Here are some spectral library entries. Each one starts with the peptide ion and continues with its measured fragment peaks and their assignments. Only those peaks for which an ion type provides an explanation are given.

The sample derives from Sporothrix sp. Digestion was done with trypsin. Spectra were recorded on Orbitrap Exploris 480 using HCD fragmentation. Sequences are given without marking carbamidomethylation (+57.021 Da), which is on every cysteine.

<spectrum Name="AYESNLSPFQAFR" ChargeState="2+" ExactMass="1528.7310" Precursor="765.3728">
<mzs>120.081 136.076 175.119 201.123 207.113 235.108 852.437 965.524 1079.564 1166.598 1295.643</mzs>
<intensities>999 990 349 277 737 476 1000 313 223 391 188</intensities>
<label>"imm. F" "imm. Y" "y1" "int. LS" "a2" "b2" "y7" "y8" "y9" "y10" "y11"</label>
</spectrum>
Certainty: near certain

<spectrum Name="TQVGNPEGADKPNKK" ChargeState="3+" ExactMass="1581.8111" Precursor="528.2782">
<mzs>129.102 130.086 147.113 172.072 199.108 212.103 227.103 230.114 244.129 271.141 284.125 340.199 486.305 533.291 542.294 598.280 599.318 614.402 627.828 668.847 677.363 857.483 986.533 1083.580</mzs>
<intensities>1000 144 291 107 300 230 342 969 125 143 103 130 414 141 878 117 145 152 248 106 229 384 110 289</intensities>
<label>"y1-H2O" "y1-NH3" "y1" "int. GN" "int. PE-CO" "b2-H2O" "int. PE" "b2" "int. DK" "int. VGN" "int. PEG" "int. KPN" "y4" "y10-H2O++" "y10++" "int. PEGADK" "y11++" "y5" "y12++" "y13-NH3++" "y13++" "y8" "y9" "y10"</label>
</spectrum>
Certainty: near certain

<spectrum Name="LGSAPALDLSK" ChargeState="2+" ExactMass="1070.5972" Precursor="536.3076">
<mzs>129.102 130.087 143.118 147.113 171.113 240.135 258.144 372.219 646.377 743.431 958.525</mzs>
<intensities>1000 339 222 506 427 511 347 423 188 913 309</intensities>
<label>"y1-H2O" "y1-NH3" "a2" "y1" "b2" "b3-H2O" "b3" "y7++" "y6" "y7" "y10"</label>
</spectrum>
Certainty: near certain

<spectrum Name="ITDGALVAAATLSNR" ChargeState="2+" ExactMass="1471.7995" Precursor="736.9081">
<mzs>173.128 175.120 187.144 197.128 201.123 215.139 226.119 242.151 244.093 244.130 345.140 440.214 458.224 590.330 661.365 732.401 803.437 902.505 1015.591 1143.653 1258.678</mzs>
<intensities>121 250 169 152 163 250 115 141 216 230 226 169 260 118 181 371 1000 708 370 128 186</intensities>
<label>"int. LS-CO" "y1" "a2" "b2-H2O" "int. LS" "b2" "int. AAT-H2O" "int. GAL" "int. DGA" "int. AAT" "int. TDGA" "b5-H2O" "b5" "y5" "y6" "y7" "y8" "y9" "y10" "y12" "y13"</label>
</spectrum>
Certainty: near certain

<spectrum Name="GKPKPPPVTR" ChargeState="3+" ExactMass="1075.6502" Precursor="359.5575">
<mzs>169.097 175.119 186.123 285.174 333.700 472.288 569.337 666.396</mzs>
<intensities>149 913 257 401 1000 565 264 834</intensities>
<label>"b2-NH3" "y1" "b2" "y5++" "y6++" "y4" "y5" "y6"</label>
</spectrum>
Certainty: near certain